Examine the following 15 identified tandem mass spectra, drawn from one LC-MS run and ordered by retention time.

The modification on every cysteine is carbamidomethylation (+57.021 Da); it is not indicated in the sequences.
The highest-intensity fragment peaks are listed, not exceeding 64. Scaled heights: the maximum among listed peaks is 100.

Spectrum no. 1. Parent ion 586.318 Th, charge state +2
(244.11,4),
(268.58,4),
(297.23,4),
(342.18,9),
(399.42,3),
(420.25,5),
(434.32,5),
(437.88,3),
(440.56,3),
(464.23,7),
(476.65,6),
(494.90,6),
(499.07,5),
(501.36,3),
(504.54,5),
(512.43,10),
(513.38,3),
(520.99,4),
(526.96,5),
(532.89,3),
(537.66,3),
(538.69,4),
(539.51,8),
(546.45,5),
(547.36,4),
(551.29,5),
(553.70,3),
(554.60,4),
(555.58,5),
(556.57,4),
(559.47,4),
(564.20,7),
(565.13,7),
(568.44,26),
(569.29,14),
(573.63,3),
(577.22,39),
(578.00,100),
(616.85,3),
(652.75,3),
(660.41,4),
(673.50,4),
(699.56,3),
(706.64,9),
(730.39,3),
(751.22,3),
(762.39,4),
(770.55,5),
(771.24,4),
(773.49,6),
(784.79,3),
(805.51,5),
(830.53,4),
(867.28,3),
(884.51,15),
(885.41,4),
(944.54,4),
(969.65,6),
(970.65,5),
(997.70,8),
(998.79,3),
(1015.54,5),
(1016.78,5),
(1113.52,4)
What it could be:
1. RANGLSGNNIR [firm]
Elemental formula: C46H82N20O16
Backbone bonds with an ion: 8 of 10
Organism: Staphylococcus aureus
Assigned peaks:
577.22,parent-H2O++
884.51,b9+
512.43,b5+
342.18,b3+
997.70,b10+
773.49,y7+
1015.54,y10+
770.55,b8+
830.53,y8+
885.41,b9+ M+1
944.54,y9+
660.41,y6+
513.38,b5+ M+1
998.79,b10+ M+1
399.42,b4+

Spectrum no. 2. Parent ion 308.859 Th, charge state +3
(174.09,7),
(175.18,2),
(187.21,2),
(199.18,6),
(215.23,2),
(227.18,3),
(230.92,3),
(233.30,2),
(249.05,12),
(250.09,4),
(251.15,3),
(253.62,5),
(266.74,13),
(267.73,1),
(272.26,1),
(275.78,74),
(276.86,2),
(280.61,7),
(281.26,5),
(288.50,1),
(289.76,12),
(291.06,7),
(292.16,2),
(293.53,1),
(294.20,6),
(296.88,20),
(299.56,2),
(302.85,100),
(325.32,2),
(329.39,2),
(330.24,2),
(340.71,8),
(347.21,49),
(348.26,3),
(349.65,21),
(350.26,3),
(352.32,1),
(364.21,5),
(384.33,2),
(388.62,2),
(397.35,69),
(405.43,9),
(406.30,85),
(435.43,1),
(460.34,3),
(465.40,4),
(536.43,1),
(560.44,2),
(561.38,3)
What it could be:
1. LLHTIATR [firm]
Elemental formula: C41H73N13O11
Backbone bonds with an ion: 5 of 7
Organism: Staphylococcus aureus
Assigned peaks:
302.85,parent-H2O+++
406.30,y7++
397.35,y7-H2O++
347.21,y3+
349.65,y6++
289.76,b5++
340.71,y6-H2O++
199.18,a2+
364.21,b3+
465.40,b4+
561.38,y5+
227.18,b2+
460.34,y4+
233.30,b4++

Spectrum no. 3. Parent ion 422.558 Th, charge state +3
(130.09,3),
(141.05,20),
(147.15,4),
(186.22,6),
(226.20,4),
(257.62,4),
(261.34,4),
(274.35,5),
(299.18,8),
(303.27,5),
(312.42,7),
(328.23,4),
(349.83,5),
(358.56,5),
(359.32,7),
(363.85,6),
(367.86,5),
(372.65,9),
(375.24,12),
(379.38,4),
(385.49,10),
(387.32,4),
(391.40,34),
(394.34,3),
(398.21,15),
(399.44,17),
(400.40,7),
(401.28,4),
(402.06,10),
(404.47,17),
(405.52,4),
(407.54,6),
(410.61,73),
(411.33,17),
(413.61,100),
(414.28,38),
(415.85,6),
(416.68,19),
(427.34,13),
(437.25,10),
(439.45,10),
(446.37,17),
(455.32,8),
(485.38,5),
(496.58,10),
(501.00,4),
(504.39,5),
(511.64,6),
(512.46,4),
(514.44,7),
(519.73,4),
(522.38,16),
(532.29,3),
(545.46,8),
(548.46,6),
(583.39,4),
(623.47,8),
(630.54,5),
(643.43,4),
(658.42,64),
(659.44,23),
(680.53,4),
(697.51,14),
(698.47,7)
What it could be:
1. RGGGVSETFTVR [firm]
Elemental formula: C53H88N18O18
Backbone bonds with an ion: 7 of 11
Organism: Staphylococcus aureus
Assigned peaks:
416.68,parent-H2O+++
446.37,b9++
411.33,y7-H2O++
522.38,y4+
427.34,b5+
375.24,y3+
437.25,b9-H2O++
372.65,b8++
623.47,y5+
514.44,b6+
186.22,a2+
274.35,y2+
504.39,y4-H2O+
643.43,b7+
328.23,b4+

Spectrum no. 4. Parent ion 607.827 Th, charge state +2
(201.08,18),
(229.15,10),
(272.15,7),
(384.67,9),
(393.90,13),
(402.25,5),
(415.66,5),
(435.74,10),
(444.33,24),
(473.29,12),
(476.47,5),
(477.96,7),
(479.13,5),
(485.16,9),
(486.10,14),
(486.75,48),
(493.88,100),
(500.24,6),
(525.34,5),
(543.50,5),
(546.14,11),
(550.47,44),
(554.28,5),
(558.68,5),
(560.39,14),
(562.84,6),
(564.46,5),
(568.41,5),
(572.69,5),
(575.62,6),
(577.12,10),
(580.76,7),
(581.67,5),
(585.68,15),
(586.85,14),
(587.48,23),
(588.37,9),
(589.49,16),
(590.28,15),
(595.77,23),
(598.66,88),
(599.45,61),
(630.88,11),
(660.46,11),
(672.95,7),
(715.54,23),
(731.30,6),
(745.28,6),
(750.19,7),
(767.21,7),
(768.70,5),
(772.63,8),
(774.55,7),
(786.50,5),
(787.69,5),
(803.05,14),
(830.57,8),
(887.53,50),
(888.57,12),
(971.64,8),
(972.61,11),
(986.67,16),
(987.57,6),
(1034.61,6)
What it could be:
1. DIVGDKNAINR [firm]
Elemental formula: C50H87N17O18
Backbone bonds with an ion: 8 of 10
Organism: Staphylococcus aureus
Assigned peaks:
493.88,y9++
598.66,parent-H2O++
887.53,y8+
550.47,y10++
444.33,y8++
587.48,y5+
715.54,y6+
201.08,a2+
986.67,y9+
888.57,y8+ M+1
473.29,y4+
229.15,b2+
588.37,y5+ M+1
830.57,y7+
272.15,y2-NH3+
500.24,b5+
987.57,y9+ M+1
402.25,y3+

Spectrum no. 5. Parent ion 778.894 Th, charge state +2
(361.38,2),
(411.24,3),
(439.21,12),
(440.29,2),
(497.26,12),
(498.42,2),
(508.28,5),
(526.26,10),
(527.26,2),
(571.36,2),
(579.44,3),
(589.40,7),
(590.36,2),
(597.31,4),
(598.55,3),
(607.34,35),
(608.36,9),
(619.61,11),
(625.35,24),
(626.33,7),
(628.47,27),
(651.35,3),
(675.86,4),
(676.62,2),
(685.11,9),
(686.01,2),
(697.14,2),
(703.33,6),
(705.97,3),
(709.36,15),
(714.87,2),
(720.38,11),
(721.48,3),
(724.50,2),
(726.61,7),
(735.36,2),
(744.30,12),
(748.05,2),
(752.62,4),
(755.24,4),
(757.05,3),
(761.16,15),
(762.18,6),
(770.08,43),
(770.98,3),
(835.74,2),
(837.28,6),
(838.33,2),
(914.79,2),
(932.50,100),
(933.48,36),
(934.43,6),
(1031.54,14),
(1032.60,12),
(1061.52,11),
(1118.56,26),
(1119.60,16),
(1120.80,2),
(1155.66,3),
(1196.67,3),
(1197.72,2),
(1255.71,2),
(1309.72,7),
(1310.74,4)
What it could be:
1. STLHSVPDCQAITK [firm]
Elemental formula: C65H109N19O23S
Backbone bonds with an ion: 9 of 13
Organism: Staphylococcus aureus
Assigned peaks:
932.50,y8+
770.08,parent-H2O++
933.48,y8+ M+1
607.34,b6-H2O+
628.47,y11++
1118.56,y10+
625.35,b6+
1119.60,y10+ M+1
1031.54,y9+
439.21,b4+
720.38,y6+
526.26,b5+
608.36,b6-H2O+ M+1
685.11,y12++
626.33,b6+ M+1
1309.72,b12+
837.28,b8+
703.33,y6-NH3+
508.28,b5-H2O+
1310.74,b12+ M+1
597.31,a6+
411.24,a4+
721.48,y6+ M+1
1196.67,b11+
1255.71,y11+
1197.72,b11+ M+1
735.36,y13++
527.26,b5+ M+1
440.29,b4+ M+1
838.33,b8+ M+1

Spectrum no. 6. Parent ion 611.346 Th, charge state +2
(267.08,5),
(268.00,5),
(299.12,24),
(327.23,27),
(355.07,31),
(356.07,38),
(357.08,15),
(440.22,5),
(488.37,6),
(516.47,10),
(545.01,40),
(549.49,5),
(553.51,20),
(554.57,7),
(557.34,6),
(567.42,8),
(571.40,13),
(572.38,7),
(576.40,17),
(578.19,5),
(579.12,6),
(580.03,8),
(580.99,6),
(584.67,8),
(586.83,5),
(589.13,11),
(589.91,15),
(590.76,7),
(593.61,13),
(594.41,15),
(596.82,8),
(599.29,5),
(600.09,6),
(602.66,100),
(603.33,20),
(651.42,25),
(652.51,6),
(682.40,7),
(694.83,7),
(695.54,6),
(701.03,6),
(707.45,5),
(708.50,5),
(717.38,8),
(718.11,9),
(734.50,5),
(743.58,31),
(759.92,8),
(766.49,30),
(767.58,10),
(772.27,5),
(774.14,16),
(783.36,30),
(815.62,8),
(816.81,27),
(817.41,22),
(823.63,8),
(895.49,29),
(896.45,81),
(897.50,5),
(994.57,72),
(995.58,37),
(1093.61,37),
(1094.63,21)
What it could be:
1. KVVEDYTVLR [firm]
Elemental formula: C55H92N14O17
Backbone bonds with an ion: 6 of 9
Organism: Staphylococcus aureus
Assigned peaks:
602.66,parent-H2O++
994.57,y8+
995.58,y8+ M+1
1093.61,y9+
766.49,y6+
895.49,y7+
327.23,b3+
651.42,y5+
817.41,b7-H2O+
1094.63,y9+ M+1
571.40,b5+
767.58,y6+ M+1
717.38,b6-NH3+
488.37,y4+
652.51,y5+ M+1
734.50,b6+

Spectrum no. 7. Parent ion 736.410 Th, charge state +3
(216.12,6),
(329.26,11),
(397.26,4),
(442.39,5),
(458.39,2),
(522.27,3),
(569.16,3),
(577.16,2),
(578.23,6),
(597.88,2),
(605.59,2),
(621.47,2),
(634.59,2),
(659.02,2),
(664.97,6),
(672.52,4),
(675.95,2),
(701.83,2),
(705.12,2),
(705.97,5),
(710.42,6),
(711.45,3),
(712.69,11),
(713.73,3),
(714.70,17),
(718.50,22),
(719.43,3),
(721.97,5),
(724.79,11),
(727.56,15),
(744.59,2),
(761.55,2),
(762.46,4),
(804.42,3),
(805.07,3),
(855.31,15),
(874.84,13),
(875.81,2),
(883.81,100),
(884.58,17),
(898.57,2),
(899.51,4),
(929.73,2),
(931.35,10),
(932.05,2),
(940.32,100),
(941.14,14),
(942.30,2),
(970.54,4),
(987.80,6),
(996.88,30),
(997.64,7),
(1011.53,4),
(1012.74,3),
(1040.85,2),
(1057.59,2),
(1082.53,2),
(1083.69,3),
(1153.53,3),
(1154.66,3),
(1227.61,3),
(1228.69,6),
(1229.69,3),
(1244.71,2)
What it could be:
1. TNIIGTENVLQSAIHQNVKK [good]
Elemental formula: C95H163N29O31
Backbone bonds with an ion: 6 of 19
Organism: Staphylococcus aureus
Assigned peaks:
883.81,y16++
940.32,y17++
996.88,y18++
855.31,y15++
874.84,y16-H2O++ or y16-NH3++
329.26,b3+
931.35,y17-H2O++
216.12,b2+
442.39,b4+
804.42,y14++
577.16,y10++

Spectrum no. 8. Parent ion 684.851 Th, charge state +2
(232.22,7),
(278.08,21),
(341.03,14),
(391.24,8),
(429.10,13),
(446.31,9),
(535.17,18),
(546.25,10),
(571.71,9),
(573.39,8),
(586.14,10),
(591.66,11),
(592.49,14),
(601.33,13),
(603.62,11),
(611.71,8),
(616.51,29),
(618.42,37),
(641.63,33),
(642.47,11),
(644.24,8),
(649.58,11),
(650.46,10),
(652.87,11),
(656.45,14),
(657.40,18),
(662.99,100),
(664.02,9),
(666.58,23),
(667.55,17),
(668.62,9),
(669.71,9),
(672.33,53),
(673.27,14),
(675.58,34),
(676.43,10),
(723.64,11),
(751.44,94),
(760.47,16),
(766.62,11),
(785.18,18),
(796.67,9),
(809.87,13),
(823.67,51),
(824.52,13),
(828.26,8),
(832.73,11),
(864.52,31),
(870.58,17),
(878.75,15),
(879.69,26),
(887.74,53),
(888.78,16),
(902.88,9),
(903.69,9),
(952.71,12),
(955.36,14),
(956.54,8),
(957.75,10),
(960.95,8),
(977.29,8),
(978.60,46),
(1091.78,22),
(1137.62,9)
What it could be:
1. YNINIASM(ox)TLGR [firm]
Elemental formula: C58H97N17O19S
Backbone bonds with an ion: 8 of 11
Organism: Staphylococcus aureus
Assigned peaks:
751.44,y7+
978.60,y9+
618.42,b5+
675.58,parent-H2O++
864.52,y8+
1091.78,y10+
278.08,b2+
341.03,y6++
601.33,b5-NH3+
603.62,y11++
446.31,y4+
1137.62,b10+
391.24,b3+
232.22,y2+

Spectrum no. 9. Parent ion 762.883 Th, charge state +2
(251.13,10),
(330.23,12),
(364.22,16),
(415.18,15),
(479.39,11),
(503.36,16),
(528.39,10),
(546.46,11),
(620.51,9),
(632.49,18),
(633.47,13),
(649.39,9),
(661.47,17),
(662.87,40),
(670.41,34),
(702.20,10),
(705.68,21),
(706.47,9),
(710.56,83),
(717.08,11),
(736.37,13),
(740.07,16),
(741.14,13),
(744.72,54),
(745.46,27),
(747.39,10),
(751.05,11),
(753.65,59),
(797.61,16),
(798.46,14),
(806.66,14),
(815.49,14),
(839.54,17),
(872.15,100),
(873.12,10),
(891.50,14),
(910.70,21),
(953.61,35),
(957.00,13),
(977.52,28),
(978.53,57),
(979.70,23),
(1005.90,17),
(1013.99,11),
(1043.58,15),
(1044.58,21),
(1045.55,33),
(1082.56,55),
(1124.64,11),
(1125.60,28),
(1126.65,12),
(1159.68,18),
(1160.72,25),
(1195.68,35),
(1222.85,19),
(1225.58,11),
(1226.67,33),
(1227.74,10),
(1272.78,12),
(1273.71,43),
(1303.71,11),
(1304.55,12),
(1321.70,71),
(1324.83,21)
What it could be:
1. TVEIENEPYFVGK [firm]
Elemental formula: C70H105N15O23
Backbone bonds with an ion: 8 of 12
Organism: Staphylococcus aureus
Assigned peaks:
710.56,y6+
1321.70,b11+
753.65,parent-H2O++
1082.56,y9+
662.87,y11++
1195.68,y10+
953.61,y8+
1324.83,y11+
1222.85,b10+
839.54,y7+
797.61,b7-H2O+
815.49,b7+
330.23,b3+
1303.71,b11-H2O+

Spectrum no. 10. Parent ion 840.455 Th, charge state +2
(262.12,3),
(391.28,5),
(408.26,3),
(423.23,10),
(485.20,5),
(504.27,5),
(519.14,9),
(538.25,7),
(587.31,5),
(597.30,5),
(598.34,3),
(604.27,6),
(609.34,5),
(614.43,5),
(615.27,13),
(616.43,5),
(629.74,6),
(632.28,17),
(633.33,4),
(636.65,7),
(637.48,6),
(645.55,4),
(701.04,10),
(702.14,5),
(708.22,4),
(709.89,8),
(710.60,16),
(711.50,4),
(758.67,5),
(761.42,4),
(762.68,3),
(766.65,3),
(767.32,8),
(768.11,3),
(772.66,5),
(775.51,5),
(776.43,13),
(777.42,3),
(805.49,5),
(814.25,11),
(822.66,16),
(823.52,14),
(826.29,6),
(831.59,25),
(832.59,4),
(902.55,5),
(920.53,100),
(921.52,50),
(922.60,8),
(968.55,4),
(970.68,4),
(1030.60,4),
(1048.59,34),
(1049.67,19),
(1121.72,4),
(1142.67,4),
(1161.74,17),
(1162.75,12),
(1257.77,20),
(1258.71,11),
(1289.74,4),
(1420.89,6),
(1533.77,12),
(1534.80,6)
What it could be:
1. FNEQLKPLTADYLK [firm]
Elemental formula: C78H122N18O23
Backbone bonds with an ion: 9 of 13
Organism: Staphylococcus aureus
Assigned peaks:
920.53,y8+
921.52,y8+ M+1
1048.59,y9+
831.59,parent-H2O++
1257.77,b11+
1049.67,y9+ M+1
1161.74,y10+
632.28,b5+
615.27,b5-NH3+
1533.77,b13+
1162.75,y10+ M+1
1258.71,b11+ M+1
701.04,y12-H2O++
423.23,y3+
519.14,b4+
709.89,y12++
767.32,b13++ or y13++
538.25,y4+
1534.80,b13+ M+1
604.27,a5+
616.43,b5-NH3+ M+1
805.49,y7-H2O+
902.55,y8-H2O+
609.34,y5+
391.28,b3+
1030.60,y9-H2O+
1142.67,b10+
1289.74,y11+
633.33,b5+ M+1
645.55,y11++
262.12,b2+

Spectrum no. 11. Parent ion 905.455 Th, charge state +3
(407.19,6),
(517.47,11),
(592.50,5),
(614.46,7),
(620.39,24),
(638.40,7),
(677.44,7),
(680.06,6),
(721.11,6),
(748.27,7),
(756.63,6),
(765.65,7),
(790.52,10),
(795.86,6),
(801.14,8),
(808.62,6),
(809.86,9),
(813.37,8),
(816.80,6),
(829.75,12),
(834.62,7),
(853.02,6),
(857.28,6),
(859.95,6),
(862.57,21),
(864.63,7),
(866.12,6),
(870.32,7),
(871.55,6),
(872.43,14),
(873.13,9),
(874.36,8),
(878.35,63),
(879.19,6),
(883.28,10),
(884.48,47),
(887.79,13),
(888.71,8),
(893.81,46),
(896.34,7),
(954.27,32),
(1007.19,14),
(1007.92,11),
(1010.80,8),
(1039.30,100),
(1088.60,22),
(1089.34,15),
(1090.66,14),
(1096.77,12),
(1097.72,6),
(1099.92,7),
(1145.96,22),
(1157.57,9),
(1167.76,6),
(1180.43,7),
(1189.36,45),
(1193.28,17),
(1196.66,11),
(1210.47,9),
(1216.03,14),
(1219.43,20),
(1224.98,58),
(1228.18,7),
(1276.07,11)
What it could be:
1. EHASNVGISTHLETAAGFLM(ox)DKEIK [firm]
Elemental formula: C117H188N32O40S
Backbone bonds with an ion: 13 of 24
Organism: Staphylococcus aureus
Assigned peaks:
1039.30,y19++
1224.98,y23++
1189.36,y22++
954.27,y17++
1145.96,y21++
1088.60,y20++
862.57,y24+++
1219.43,b23-H2O++
1090.66,b21-H2O++
1096.77,y9+
829.75,b17-H2O++
517.47,y4+
1276.07,b24-H2O++ or b24-NH3++
790.52,b8-H2O+
809.86,b16++
1010.80,y18++
677.44,b7-H2O+
614.46,y5-H2O+
638.40,b6+
1228.18,b23++
1167.76,y10+
859.95,y15++
808.62,b8+
1097.72,y9+ M+1
407.19,b4-H2O+

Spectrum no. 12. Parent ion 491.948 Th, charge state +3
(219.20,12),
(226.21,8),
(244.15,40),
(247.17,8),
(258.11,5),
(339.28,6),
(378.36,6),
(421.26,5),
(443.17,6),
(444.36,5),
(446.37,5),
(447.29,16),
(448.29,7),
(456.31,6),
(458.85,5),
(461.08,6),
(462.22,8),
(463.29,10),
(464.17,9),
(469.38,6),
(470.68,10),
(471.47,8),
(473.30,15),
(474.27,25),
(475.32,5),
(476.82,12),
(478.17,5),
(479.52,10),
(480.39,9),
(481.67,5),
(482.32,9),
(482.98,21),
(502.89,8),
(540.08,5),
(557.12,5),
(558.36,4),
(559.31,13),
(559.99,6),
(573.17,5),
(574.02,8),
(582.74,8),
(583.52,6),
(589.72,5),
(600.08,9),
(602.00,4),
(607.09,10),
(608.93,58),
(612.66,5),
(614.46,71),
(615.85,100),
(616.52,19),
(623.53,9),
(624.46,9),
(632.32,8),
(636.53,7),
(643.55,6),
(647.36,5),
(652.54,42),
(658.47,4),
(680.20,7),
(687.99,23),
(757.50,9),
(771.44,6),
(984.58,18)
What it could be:
1. VFNIDVVLSKDPK [firm]
Elemental formula: C68H112N16O20
Backbone bonds with an ion: 5 of 12
Organism: Staphylococcus aureus
Assigned peaks:
615.85,b11++
614.46,y11++
244.15,y2+
474.27,b4+
687.99,y12++
219.20,a2+
607.09,b11-H2O++
247.17,b2+
226.21,y2-H2O+
443.17,y8++
456.31,b4-H2O+
475.32,b4+ M+1

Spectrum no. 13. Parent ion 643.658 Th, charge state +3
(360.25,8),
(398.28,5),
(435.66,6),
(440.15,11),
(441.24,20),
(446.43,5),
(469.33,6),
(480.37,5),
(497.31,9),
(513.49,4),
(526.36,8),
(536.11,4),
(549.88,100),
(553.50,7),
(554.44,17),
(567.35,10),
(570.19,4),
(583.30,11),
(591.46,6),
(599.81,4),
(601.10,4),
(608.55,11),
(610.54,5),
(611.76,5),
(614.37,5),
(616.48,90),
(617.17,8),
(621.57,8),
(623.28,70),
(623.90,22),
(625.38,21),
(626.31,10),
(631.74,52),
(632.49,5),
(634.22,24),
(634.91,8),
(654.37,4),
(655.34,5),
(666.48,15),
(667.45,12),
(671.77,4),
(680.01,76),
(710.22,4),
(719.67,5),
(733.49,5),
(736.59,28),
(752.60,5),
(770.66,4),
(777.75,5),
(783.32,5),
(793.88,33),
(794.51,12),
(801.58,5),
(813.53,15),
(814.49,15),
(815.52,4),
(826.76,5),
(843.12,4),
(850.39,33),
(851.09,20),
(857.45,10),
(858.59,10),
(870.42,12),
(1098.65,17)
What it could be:
1. QTIDLLM(ox)PMSEAHASLR [firm]
Elemental formula: C81H137N23O27S2
Backbone bonds with an ion: 11 of 16
Assigned peaks:
549.88,y10++
680.01,y12++
623.28,y11++
793.88,y14++
850.39,y15++
736.59,y13++
441.24,b4-NH3+
1098.65,y10+
666.48,b6-H2O+
870.42,y8+
583.30,y5+
440.15,b4-H2O+
567.35,y15+++
435.66,y8++
446.43,y4+
783.32,y7+
654.37,y6+

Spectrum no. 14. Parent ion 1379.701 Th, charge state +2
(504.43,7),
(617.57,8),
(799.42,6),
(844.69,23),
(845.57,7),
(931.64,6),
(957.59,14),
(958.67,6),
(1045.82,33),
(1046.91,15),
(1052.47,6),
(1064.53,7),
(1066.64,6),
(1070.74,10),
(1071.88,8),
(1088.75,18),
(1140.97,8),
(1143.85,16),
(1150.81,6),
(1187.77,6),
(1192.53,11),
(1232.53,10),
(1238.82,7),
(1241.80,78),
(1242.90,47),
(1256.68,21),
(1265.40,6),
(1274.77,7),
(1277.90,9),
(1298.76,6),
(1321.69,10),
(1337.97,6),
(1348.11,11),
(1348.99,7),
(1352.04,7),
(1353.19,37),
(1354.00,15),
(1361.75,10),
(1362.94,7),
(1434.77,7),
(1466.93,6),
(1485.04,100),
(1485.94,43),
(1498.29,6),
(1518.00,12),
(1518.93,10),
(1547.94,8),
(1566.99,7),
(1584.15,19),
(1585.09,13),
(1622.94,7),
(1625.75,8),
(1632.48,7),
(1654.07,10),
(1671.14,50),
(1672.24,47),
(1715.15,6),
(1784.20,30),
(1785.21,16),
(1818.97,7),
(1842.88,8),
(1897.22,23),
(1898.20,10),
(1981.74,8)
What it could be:
1. TEAGGDALM(ox)ILSVDQPVSNNIIDELK [good]
Elemental formula: C117H196N30O44S
Backbone bonds with an ion: 10 of 25
Organism: Staphylococcus aureus
Assigned peaks:
1485.04,y13+
1241.80,y11+
1671.14,y15+
1242.90,y11+ M+1
1672.24,y15+ M+1
1485.94,y13+ M+1
1045.82,y9+
1784.20,y16+
1897.22,y17+
844.69,y7+
1584.15,y14+
1088.75,b11+
1785.21,y16+ M+1
1046.91,y9+ M+1
957.59,b10-H2O+
1585.09,y14+ M+1
1518.00,b15+
1518.93,b15+ M+1
1654.07,y15-NH3+
1070.74,b11-H2O+
1898.20,y17+ M+1
1071.88,b11-H2O+ M+1
617.57,y5+
504.43,y4+
1566.99,y14-NH3+
1274.77,b13+
1352.04,y12-H2O+
1466.93,y13-H2O+

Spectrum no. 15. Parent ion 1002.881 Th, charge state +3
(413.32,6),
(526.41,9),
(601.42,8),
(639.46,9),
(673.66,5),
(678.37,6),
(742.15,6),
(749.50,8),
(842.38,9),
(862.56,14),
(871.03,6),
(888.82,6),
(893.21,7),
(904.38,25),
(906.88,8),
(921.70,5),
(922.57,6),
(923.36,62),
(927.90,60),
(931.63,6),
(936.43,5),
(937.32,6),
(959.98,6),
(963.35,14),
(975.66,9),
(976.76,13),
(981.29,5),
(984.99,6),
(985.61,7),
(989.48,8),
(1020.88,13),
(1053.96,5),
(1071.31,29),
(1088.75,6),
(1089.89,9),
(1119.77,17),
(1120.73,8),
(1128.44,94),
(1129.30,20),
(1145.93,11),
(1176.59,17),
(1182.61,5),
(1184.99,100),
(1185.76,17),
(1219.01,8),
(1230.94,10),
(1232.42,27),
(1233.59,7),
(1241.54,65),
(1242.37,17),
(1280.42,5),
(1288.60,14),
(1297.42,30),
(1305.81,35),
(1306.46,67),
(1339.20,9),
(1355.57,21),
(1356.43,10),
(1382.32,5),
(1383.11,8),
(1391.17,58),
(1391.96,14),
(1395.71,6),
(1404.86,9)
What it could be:
1. LIAVEILNTDLEEAHKNQILAEFLNR [firm]
Elemental formula: C134H220N36O42
Backbone bonds with an ion: 16 of 25
Organism: Staphylococcus aureus
Assigned peaks:
1184.99,y20++
1128.44,y19++
1241.54,y21++
927.90,y24+++
1391.17,y24++
1305.81,y22++
1071.31,y18++
1355.57,y23++
963.35,y16++
862.56,y7+
1020.88,y17++
639.46,b6+
842.38,y14++
526.41,b5+
975.66,y8+
749.50,y6+
906.88,y15++ or b24+++
871.03,y22+++
678.37,y5+
742.15,y12++
673.66,y11++

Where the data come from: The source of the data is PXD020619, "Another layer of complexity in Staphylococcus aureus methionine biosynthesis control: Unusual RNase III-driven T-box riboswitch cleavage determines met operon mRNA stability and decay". The origin of the sample is Staphylococcus aureus subsp. aureus str. Newman. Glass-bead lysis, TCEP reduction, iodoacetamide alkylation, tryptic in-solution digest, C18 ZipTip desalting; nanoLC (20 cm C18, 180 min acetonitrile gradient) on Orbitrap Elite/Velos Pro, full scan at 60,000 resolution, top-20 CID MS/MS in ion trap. Peptides were generated by digestion with trypsin. Ion dissociation was performed by CID. Low-resolution MS/MS; allow 0.5 m/z on fragment masses.